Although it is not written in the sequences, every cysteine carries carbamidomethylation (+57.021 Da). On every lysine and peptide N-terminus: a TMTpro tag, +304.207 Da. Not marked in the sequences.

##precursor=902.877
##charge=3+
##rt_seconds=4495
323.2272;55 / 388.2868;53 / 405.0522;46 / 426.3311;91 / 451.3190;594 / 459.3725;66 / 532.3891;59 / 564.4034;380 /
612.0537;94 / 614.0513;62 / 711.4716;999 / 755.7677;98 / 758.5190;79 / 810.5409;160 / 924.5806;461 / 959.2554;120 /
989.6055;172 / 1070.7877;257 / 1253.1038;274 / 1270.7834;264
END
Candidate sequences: {"INRLSTPIAGLDNINVFLK": "90%"}
Molecular formula: C111[13C]14H210N28[15N]4O33
Calculated monoisotopic mass: 2705.6089 Da
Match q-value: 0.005
Order taken from the database: I1-T6, P7-A9, G10-I14
Labelled peaks: {"y1": 451.32, "y2": 564.40, "y3": 711.47, "y4": 810.54, "y5": 924.58, "b6": 989.61, "b9": 1270.78}

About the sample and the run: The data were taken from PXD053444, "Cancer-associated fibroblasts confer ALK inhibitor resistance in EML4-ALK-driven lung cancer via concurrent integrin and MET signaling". Taxon: Homo sapiens. Sample details: run type: fraction series; extract: whole proteome (no phospho-enrichment); tmt channels: vehicle (DMSO) or ALK inhibitor (AL1), monoculture or coculture with fibroblasts, 4 replicates each; fraction: 06. Protease for the digest: trypsin. The peptides were measured on Q Exactive.